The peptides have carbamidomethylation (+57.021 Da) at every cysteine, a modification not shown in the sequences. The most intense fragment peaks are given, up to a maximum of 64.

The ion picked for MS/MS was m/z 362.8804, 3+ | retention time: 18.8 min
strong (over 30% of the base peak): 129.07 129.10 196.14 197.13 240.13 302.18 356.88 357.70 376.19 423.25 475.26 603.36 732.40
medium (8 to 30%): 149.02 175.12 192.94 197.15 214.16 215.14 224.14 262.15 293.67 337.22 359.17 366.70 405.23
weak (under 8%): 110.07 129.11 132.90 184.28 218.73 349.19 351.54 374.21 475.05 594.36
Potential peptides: {"QILEKVNSR": "very high, 99%"}
Modified residues: none
Theoretical neutral mass: 1085.6193 Da
Error: +0.1 ppm
Matched intensity: 62%
Observed mass: 1085.619 Da
Fragment matches:
175.12  y1
262.15  y2
376.19  y3
475.26  y4
603.36  y5
302.18  y5++
732.40  y6
366.70  y6++
423.25  y7++
359.17  y3-NH3
293.67  y5-NH3++
357.70  y6-H2O++
224.14  b2-H2O
337.22  b3-H2O
594.36  b5-H2O
214.16  a2
356.88  p-H2O+++

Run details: Species sampled: Homo sapiens. Digestion enzyme: trypsin. The peptide ions were fragmented by HCD.